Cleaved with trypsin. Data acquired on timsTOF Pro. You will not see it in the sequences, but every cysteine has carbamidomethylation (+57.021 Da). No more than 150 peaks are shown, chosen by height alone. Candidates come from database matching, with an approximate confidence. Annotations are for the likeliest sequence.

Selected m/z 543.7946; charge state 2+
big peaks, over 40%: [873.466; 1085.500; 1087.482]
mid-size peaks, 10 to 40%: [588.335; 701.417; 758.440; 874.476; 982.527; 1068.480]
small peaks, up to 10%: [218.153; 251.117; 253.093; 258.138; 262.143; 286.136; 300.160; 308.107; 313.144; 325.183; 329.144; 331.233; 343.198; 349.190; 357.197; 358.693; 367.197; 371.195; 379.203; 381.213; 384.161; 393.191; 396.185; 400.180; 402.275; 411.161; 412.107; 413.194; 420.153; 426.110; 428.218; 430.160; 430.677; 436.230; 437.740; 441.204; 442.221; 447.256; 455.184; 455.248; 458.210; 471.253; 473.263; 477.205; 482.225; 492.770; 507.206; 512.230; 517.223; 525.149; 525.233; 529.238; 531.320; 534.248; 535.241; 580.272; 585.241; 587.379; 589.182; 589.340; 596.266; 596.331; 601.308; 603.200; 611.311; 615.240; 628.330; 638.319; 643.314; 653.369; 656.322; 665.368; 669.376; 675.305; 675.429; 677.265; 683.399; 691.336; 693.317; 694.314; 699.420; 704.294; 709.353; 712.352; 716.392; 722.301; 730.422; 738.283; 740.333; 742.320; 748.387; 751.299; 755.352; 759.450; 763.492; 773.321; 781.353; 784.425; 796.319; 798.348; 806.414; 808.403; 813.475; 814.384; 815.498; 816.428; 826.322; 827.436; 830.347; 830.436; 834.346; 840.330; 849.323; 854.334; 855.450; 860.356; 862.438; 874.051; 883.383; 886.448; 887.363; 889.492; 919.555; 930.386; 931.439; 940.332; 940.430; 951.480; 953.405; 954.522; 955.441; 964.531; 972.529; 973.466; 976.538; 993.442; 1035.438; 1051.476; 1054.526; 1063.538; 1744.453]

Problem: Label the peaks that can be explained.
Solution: 218.153 y(2) +AK; 331.233 y(3) +L; 402.275 y(4) +A; 531.320 y(5) +E; 588.335 y(6) +G; 701.417 y(7) +I; 758.440 y(8) +G; 873.466 y(9) +D; 972.529 y(10) +V; 329.144 b(3) +NVD; 683.399 y(7)-H2O; 855.450 y(9)-H2O; 954.522 y(10)-H2O; 482.225 b(5)-NH3; 371.195 internal IGEA; 589.340 y(6) isotope; 759.450 y(8) isotope; 874.476 y(9) isotope

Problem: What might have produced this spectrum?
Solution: NVDGIGEALAK - confident

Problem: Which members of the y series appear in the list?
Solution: y2, y3, y4, y5, y6, y7, y8, y9 and y10.